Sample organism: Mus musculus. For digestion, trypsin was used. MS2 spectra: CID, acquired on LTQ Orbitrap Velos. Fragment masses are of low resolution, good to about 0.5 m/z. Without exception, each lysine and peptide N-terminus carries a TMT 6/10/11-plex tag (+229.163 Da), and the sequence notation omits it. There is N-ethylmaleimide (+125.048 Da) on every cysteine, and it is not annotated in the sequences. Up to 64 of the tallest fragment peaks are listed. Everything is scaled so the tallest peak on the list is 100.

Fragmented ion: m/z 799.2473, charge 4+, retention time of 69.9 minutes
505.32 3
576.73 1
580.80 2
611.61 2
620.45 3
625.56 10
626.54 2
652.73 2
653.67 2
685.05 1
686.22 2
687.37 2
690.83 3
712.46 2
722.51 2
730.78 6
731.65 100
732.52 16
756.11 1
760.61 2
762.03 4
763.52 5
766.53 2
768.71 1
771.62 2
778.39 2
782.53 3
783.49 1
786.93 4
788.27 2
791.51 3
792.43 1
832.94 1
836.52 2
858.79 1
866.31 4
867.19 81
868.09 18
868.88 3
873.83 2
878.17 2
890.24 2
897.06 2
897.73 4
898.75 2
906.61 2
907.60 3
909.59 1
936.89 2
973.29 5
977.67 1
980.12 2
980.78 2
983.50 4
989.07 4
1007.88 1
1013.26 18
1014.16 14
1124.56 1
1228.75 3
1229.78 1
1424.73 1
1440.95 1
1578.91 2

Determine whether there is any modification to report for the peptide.
Modifications to report: none.

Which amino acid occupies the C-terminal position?
K, that is, lysine.

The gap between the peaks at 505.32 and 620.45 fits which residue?
The gap amounts to 115.13; the matching residue is aspartate (D) at residue mass 115.03.

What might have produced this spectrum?
  TKFGKPDPIVSVIFKDEK (confidence 0.99)

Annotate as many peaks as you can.
505.32: y2
620.45: y3
625.56: b5 2+
712.46: y8 2+
731.65: b7 2+
762.03: y9 2+
867.19: y11 2+
973.29: y13 2+

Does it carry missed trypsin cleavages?
missed=2; after K2 and K15.

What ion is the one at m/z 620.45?
It is y3 at m/z 620.45: the last 3 residues (DEK), charge 1+.

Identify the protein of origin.
Myoferlin (Myof, Q69ZN7), residues 15 to 32.